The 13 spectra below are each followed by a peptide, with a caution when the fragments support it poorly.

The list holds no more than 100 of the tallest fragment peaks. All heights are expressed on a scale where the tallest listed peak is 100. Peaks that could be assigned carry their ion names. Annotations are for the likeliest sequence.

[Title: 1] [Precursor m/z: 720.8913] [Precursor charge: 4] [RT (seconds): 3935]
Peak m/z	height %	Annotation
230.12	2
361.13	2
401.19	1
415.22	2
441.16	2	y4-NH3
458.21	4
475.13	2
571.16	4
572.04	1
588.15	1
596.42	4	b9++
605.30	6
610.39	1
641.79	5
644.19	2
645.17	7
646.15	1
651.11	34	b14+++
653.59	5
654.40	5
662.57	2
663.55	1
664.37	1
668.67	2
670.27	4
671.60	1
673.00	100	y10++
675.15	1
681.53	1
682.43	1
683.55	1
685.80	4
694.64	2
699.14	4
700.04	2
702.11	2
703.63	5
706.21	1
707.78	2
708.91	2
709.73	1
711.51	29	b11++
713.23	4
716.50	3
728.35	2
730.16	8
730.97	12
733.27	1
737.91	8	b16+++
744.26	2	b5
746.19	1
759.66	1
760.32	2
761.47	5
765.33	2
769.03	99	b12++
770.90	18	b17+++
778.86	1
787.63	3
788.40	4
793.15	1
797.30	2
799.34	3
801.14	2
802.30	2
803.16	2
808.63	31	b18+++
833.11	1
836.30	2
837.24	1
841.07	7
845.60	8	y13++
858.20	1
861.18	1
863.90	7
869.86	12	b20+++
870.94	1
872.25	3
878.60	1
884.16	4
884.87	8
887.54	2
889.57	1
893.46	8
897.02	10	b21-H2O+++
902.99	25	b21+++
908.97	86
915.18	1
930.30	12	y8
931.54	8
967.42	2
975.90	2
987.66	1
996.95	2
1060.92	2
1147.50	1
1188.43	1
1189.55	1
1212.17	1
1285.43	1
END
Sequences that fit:
1. [TMT6plex]-MNLGVGAYRDDN[Deamidated]GK[TMT6plex]PYVLPSVR, 0.90
Modified residues: a TMT 6/10/11-plex tag on the N-terminus, deamidation on N12 and a TMT 6/10/11-plex tag on K14
Formula: C122[13C]8H208N32[15N]2O37S
Precursor error: -0.3 ppm
Measured neutral mass: 2879.536 Da

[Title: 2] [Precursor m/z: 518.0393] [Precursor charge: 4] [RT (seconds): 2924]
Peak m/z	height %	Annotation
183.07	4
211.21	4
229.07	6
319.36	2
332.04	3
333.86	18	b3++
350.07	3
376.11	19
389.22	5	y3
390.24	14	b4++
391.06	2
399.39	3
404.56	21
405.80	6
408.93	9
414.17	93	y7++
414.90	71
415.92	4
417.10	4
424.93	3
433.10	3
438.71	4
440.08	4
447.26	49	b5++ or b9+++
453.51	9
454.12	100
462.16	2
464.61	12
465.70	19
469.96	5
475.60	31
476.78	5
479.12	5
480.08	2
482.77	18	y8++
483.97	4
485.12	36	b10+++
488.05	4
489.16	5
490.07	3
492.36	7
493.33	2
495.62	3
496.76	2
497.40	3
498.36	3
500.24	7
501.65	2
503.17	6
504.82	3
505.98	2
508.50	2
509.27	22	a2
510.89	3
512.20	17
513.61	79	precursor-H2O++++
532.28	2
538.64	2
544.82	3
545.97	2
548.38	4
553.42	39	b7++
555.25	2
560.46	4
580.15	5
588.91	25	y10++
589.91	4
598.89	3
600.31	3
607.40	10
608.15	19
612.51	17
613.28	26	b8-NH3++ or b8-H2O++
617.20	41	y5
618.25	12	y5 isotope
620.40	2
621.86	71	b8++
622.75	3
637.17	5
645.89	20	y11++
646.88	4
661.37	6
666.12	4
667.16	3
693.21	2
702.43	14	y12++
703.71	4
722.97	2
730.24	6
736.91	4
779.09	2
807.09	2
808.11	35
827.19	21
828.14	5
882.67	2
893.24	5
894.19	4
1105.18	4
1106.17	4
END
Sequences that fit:
1. [TMT6plex]-H[Carbamidomethyl]LEINPDHPIVETLR, 0.60
2. [TMT6plex]-HLE[Carbamidomethyl]INPDHPIVETLR, 0.10
3. something unlisted, 0.30
Localization is not certain.
Measured neutral mass: 2068.128 Da

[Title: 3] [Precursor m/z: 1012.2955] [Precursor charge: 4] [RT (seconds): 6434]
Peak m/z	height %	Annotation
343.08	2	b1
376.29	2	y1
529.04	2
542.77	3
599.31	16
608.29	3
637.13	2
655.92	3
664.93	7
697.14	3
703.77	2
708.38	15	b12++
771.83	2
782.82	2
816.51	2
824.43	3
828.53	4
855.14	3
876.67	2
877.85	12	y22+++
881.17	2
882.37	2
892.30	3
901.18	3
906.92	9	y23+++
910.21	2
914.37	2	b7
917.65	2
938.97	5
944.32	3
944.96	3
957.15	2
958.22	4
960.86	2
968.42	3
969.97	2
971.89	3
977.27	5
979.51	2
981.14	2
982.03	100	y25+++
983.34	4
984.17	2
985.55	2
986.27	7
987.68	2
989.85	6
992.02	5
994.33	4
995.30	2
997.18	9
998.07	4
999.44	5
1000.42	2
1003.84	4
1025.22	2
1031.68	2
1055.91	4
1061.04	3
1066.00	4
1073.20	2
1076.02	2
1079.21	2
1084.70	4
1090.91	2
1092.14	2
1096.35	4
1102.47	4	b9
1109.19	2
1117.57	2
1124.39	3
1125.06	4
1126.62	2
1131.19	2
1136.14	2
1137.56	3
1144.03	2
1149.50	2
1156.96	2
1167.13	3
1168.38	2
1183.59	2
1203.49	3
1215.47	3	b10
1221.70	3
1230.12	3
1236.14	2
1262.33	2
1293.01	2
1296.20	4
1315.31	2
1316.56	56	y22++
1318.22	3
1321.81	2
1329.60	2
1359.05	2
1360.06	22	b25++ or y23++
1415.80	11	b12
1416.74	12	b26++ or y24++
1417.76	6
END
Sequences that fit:
1. [TMT6plex]-LPSGIGC[Carbamidomethyl]STILSPEGSAQFAAQIFGLNNHLVW[Trp->Kynurenin]AK[TMT6plex], 0.35
2. something unlisted, 0.65
Measured neutral mass: 4045.153 Da

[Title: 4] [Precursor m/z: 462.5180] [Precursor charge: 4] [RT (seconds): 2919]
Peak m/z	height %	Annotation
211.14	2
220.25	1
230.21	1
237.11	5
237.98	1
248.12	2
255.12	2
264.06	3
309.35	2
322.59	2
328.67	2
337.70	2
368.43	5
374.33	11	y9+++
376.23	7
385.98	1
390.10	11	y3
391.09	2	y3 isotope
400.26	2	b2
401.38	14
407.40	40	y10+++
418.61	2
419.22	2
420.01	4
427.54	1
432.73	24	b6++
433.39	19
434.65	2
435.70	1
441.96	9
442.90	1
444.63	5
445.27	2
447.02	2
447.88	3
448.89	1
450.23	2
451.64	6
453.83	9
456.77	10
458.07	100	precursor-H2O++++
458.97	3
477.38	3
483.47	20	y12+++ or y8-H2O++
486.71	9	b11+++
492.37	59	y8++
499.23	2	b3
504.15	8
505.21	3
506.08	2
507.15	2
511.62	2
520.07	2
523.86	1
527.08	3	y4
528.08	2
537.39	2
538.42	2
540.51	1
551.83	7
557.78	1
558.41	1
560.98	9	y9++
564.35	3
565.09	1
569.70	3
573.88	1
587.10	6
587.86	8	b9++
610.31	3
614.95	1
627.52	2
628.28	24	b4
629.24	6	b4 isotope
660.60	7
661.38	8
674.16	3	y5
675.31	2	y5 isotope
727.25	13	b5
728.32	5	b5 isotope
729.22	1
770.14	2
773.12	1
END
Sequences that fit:
1. [TMT6plex]-LGVEVHPLVFHTNR, 0.99
Modified residues: a TMT 6/10/11-plex tag on the N-terminus
Formula: C82[13C]4H136N23[15N]O21
Precursor error: +0.7 ppm
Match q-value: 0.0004
Measured neutral mass: 1846.043 Da

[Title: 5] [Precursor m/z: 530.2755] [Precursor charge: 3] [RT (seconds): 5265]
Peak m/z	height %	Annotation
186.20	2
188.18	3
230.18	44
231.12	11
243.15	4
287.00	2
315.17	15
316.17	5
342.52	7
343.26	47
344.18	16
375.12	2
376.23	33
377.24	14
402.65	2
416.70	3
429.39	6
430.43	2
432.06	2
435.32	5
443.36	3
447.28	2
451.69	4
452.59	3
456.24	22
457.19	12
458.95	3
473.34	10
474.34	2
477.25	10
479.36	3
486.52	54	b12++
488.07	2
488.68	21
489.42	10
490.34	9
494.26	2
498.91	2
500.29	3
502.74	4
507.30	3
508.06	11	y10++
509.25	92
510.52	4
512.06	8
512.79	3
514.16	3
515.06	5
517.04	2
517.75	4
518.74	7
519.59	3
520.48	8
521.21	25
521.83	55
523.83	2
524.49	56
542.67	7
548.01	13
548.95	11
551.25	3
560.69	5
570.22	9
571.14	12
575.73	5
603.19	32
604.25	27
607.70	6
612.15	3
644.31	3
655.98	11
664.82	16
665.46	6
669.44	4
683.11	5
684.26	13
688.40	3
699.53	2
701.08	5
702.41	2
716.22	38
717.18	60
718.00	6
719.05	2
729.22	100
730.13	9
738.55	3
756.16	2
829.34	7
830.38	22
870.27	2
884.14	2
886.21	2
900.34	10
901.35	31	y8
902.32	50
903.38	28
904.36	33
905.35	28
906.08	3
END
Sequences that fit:
1. [TMT6plex]-GGGGGGGGGGGDRQRR selected as M+2, 0.30
2. something unlisted, 0.70
Measured neutral mass: 1587.805 Da (M+2 peak)

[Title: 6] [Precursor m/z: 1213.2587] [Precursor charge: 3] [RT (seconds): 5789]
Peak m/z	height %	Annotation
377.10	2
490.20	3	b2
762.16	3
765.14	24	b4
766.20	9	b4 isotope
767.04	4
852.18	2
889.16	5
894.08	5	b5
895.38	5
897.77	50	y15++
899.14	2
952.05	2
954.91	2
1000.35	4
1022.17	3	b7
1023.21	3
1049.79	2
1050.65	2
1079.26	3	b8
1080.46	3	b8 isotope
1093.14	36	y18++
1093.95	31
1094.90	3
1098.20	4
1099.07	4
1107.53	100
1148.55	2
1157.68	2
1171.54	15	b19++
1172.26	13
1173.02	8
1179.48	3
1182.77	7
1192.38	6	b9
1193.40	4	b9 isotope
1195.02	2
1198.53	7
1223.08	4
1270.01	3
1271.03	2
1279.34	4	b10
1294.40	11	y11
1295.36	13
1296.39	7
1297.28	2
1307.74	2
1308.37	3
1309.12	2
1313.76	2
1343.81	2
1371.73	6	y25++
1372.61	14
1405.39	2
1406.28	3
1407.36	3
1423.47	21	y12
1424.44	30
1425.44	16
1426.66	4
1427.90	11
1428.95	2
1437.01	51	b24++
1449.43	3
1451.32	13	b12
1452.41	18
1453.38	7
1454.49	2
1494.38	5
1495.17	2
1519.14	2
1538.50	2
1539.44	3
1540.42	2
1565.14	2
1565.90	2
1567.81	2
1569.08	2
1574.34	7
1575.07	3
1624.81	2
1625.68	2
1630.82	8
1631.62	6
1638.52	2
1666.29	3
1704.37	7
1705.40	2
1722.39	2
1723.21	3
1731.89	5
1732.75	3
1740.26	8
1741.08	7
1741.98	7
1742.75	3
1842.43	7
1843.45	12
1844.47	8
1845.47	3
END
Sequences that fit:
1. [TMT6plex]-FLC[Carbamidomethyl]DEGAGISGDYIDRVDEPVSC[Carbamidomethyl]SYVLTIR selected as M+2, 0.99
Modified residues: a TMT 6/10/11-plex tag on the N-terminus, carbamidomethylation on C3 and carbamidomethylation on C23
Formula: C155[13C]4H248N39[15N]O53S2
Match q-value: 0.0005
Measured neutral mass: 3636.754 Da (M+2 peak)

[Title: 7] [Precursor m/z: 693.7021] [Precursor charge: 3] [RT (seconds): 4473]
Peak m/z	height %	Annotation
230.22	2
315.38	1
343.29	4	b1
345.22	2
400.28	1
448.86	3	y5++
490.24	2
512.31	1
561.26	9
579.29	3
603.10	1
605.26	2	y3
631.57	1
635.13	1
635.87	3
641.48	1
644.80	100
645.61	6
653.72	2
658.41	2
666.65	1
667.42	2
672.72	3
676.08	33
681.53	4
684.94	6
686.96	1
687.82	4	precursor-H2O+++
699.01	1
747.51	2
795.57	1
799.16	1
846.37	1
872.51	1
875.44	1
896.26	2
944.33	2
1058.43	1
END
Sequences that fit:
1. [TMT6plex]-IEQFVYSSPH[Carbamidomethyl]DNK[TMT6plex], 0.40
2. something unlisted, 0.60
Measured neutral mass: 2078.084 Da

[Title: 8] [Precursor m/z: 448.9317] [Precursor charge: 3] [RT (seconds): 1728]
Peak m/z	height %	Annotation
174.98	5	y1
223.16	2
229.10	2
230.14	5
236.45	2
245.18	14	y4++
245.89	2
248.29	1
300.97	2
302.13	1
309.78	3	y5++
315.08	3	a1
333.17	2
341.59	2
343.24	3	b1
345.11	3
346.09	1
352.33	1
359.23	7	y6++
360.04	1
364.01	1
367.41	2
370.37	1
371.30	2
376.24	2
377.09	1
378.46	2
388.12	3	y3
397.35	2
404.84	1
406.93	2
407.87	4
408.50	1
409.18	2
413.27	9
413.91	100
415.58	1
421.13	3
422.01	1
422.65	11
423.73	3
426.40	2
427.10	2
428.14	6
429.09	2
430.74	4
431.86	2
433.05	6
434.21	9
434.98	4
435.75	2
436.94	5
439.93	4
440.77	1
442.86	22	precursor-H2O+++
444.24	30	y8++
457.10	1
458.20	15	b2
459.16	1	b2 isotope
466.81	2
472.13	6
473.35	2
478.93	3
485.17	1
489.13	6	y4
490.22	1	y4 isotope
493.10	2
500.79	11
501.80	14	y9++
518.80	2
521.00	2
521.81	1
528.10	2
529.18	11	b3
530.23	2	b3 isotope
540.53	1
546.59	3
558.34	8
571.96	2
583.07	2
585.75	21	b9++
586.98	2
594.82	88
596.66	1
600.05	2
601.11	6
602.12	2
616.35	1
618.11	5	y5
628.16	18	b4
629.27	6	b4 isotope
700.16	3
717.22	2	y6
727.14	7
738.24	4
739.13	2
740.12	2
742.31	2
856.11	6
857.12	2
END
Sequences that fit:
1. [TMT6plex]-IN[Deamidated]AVVETGRR, 0.99
Modified residues: a TMT 6/10/11-plex tag on the N-terminus and deamidation on N2
Formula: C54[13C]4H102N17[15N]O18
Precursor error: +0.6 ppm
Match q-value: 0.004
Measured neutral mass: 1343.773 Da

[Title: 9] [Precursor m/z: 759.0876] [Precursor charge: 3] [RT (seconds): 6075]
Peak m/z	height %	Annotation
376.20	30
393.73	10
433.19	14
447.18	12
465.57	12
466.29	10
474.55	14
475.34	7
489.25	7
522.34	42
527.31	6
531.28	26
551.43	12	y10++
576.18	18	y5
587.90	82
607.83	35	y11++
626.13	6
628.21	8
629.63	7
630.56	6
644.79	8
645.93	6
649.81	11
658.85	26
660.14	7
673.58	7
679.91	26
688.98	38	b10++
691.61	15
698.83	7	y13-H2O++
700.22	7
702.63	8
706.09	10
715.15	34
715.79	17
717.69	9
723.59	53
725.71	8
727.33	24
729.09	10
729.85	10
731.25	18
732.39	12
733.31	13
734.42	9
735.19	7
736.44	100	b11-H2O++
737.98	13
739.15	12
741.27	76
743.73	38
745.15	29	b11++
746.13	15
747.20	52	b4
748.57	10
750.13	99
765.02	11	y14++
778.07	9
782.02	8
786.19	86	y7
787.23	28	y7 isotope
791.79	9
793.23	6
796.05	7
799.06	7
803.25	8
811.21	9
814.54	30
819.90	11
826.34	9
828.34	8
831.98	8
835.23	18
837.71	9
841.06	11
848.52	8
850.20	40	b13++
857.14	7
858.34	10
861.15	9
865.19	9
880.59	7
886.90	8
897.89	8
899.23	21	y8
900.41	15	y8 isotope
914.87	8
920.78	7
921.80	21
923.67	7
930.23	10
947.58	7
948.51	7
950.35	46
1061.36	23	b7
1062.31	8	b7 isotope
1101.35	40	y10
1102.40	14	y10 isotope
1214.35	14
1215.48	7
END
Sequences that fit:
1. [TMT6plex]-LFQENSLLN[Deamidated]SLPLNSLSR, 0.30
2. [TMT6plex]-LFQENSLLNSLPLN[Deamidated]SLSR, 0.10
3. something unlisted, 0.60
Localization is not certain.
Measured neutral mass: 2274.241 Da

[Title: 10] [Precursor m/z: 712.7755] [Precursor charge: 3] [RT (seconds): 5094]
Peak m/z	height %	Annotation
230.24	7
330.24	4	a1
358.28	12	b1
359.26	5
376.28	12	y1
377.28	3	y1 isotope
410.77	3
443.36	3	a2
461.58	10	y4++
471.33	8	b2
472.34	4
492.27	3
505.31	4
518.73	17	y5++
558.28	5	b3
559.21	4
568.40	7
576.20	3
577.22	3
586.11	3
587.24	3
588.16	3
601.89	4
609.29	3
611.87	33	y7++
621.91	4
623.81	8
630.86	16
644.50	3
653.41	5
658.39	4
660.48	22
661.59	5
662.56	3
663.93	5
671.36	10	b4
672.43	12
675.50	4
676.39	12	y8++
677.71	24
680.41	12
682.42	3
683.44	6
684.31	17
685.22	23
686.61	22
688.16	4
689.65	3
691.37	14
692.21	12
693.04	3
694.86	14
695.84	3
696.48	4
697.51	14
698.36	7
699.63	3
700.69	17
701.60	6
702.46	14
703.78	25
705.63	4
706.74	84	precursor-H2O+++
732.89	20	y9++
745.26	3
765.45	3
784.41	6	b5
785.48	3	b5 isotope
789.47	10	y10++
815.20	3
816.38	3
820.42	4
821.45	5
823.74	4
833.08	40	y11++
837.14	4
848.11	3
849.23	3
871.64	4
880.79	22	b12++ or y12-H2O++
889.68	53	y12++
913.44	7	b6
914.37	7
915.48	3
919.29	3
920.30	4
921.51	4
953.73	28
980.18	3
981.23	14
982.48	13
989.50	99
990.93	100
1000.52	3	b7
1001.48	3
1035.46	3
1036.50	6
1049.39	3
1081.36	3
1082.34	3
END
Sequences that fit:
1. [TMT6plex]-QISILESVN[Deamidated]TSK[TMT6plex]K[TMT6plex] selected as M+1, 0.90
Modified residues: a TMT 6/10/11-plex tag on the N-terminus, deamidation on N9, a TMT 6/10/11-plex tag on K12 and a TMT 6/10/11-plex tag on K13
Formula: C86[13C]12H170N19[15N]3O29
Measured neutral mass: 2135.305 Da (M+1 peak)

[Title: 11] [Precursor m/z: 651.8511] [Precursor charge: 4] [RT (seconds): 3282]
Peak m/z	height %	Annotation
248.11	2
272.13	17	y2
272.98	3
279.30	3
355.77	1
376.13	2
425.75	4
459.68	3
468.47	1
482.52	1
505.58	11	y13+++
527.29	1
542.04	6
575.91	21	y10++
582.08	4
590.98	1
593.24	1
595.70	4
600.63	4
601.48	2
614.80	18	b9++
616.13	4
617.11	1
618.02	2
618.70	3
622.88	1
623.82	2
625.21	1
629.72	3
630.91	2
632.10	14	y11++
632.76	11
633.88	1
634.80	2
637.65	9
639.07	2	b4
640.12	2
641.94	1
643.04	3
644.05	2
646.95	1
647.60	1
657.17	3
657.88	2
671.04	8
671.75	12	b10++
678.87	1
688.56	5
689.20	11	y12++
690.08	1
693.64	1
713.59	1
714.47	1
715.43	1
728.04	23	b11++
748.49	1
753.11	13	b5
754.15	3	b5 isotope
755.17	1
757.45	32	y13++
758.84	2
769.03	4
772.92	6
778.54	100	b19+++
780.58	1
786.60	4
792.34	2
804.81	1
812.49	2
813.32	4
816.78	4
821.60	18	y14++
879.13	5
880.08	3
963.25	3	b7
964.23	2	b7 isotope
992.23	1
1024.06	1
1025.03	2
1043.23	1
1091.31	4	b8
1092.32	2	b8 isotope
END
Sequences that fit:
1. [TMT6plex]-QN[Ammonia-loss]PSNPLQHIIPGPNLDREPR, 0.30
2. [TMT6plex]-QNPSN[Ammonia-loss]PLQHIIPGPNLDREPR, 0.25
3. [TMT6plex]-Q[Ammonia-loss]NPSNPLQHIIPGPNLDREPR, 0.20
4. something unlisted, 0.25
Localization is not certain.
Measured neutral mass: 2603.375 Da

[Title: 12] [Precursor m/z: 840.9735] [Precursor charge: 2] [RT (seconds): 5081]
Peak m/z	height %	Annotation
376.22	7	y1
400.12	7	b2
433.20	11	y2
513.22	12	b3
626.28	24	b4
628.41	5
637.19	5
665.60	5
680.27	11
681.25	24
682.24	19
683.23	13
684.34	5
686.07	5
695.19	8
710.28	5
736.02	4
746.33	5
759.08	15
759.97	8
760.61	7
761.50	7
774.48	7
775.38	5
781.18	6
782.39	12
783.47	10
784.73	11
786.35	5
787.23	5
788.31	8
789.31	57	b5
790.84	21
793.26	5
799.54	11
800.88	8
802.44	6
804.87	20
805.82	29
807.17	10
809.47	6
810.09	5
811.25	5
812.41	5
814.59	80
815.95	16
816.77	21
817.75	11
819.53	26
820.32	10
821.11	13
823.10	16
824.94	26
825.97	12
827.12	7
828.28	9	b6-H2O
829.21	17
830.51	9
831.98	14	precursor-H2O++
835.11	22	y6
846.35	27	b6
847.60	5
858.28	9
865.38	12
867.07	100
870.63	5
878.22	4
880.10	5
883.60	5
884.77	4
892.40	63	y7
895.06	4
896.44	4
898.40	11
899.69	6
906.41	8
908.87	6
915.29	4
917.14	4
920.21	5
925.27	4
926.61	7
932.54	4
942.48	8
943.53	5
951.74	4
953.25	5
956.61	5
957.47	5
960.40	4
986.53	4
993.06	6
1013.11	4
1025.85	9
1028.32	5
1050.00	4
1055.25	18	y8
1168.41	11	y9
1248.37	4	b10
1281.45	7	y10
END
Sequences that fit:
1. [TMT6plex]-GILLYGPPGC[Trioxidation]GK[TMT6plex], 0.85
2. something unlisted, 0.15
Modified residues: a TMT 6/10/11-plex tag on the N-terminus, trioxidation on C10 and a TMT 6/10/11-plex tag on K12
Formula: C70[13C]8H127N15[15N]2O21S
Precursor error: +0.1 ppm
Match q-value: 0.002
Measured neutral mass: 1679.932 Da

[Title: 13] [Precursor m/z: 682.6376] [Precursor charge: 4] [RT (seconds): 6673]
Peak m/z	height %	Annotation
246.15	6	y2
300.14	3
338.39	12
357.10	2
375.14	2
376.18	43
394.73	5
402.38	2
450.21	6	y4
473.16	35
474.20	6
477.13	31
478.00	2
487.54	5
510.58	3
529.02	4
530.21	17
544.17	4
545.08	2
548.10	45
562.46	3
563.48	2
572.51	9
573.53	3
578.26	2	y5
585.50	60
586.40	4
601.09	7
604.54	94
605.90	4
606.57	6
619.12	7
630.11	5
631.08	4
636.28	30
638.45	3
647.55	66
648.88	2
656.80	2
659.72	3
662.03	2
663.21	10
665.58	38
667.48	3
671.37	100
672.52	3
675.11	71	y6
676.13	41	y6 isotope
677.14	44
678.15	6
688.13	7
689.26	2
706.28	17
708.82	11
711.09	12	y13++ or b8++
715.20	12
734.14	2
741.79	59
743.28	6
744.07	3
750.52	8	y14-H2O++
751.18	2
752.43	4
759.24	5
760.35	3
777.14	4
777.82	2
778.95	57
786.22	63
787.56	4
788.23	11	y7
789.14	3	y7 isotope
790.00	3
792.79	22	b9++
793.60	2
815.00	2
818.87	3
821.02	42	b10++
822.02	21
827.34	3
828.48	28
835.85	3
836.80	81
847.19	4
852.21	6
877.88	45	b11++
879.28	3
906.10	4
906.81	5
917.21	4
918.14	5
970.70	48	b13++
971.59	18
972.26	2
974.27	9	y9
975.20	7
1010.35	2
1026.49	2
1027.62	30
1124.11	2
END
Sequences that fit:
1. [TMT6plex]-K[TMT6plex]SPYLYPLYGLGELPQGFAR, 0.99
Modified residues: a TMT 6/10/11-plex tag on the N-terminus and a TMT 6/10/11-plex tag on K1
Formula: C125[13C]8H201N27[15N]2O32
Precursor error: +0.4 ppm
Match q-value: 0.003
Measured neutral mass: 2726.521 Da

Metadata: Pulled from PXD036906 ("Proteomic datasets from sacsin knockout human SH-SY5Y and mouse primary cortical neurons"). Species sampled: Mus musculus. Digestion: trypsin. These are CID spectra. MS2 resolution: low (0.5 m/z tolerance).